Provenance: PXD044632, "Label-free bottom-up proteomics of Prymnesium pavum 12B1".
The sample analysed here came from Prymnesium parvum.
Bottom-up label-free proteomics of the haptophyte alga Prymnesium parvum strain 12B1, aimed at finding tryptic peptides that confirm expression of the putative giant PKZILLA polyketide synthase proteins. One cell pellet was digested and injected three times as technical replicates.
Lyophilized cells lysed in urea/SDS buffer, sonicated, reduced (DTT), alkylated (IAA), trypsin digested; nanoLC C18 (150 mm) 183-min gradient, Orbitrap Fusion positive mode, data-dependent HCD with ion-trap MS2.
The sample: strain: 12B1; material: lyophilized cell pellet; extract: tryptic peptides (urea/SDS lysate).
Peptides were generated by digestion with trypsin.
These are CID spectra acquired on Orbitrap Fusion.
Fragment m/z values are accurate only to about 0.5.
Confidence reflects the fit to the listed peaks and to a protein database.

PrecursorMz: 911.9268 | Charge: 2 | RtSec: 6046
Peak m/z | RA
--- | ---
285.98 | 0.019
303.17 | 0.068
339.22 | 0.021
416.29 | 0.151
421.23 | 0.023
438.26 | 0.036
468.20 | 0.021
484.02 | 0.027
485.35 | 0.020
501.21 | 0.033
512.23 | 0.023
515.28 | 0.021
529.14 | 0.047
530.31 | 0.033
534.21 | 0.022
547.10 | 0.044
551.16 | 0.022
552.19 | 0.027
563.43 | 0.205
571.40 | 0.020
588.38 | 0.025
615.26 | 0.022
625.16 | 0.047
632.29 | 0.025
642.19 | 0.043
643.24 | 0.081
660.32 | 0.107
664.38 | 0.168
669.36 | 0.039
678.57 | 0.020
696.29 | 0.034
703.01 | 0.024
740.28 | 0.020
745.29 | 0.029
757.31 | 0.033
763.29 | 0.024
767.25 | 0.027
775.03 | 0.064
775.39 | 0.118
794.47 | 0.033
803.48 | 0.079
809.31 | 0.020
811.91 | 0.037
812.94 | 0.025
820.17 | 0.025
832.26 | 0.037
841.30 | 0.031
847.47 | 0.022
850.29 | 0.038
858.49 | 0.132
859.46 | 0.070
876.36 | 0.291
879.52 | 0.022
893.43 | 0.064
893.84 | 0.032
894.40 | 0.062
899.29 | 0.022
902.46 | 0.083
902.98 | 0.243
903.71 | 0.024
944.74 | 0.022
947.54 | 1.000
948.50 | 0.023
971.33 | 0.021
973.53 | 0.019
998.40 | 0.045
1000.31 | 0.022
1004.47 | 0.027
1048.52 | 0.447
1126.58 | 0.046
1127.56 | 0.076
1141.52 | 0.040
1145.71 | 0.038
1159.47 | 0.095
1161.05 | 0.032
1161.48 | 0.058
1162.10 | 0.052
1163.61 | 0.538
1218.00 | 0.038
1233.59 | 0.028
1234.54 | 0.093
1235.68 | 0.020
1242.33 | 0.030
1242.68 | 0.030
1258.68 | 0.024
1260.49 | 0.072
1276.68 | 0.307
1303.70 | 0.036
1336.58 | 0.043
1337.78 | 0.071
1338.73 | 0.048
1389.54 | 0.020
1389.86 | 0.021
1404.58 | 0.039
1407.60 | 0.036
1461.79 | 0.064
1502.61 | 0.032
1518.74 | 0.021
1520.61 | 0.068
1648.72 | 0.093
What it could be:
- GC(cam)SGGQIDTPWTFIQR, 0.99
Elemental formula: C79H119N23O25S
Mass error: -4.3 ppm
Share of listed intensity explained: 66%
Bond coverage: 12 of 15
Source protein: Peptidase C1A papain C-terminal domain-containing protein (AB1Y20_006250, A0AB34J3G5)
Protein positions: 155-170
Organism: Prymnesium parvum
Precursor neutral mass: 1821.839 Da
Order not fixed by the main ion series: G1-S3, G5-Q6
Fragment ions: 947.54: y7, 1163.61: y9, 1048.52: y8, 1276.68: y10, 876.36: b9, 902.98: prec-H2O^2, 563.43: y4, 664.38: y5, 416.29: y3, 858.49: b9-H2O, 775.39: b8, 660.32: b7, 1159.47: b11, 1648.72: b15, 643.24: b7-NH3, 1260.49: b12, 303.17: y2, 1520.61: b14, 1461.79: y12, 529.14: b6-H2O, 547.10: b6, 642.19: b7-H2O, 1141.52: b11-H2O, 1407.60: b13, 757.31: b8-H2O, 1502.61: b14-H2O, 632.29: a7, 1258.68: y10-H2O, 948.50: y7 iso1, 1518.74: y13, 1389.54: b13-H2O, 973.53: b10